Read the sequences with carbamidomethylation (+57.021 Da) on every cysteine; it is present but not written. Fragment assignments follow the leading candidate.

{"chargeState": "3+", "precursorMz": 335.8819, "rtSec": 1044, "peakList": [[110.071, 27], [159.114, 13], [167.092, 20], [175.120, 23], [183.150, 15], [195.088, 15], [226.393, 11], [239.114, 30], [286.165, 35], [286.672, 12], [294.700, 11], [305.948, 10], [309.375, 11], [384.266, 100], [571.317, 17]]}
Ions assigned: y1 +R (175.120), y6^2+ (384.266), b2 +TH (239.114), H immonium (110.071)
Likeliest peptide: THPLLIRR [80%] / THPLLLRR [5%]
Observed mass: 1004.624 Da

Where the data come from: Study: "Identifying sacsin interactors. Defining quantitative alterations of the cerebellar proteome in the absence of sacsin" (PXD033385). The study covers Homo sapiens and Mus musculus. Recorded for this sample: strain: C57BL/6; material: cerebellum; genotype: wild type; extract: whole tissue lysate (8 M urea); method: Orbitrap Exploris 480. The enzyme used for digestion was trypsin. The spectra were recorded with HCD fragmentation.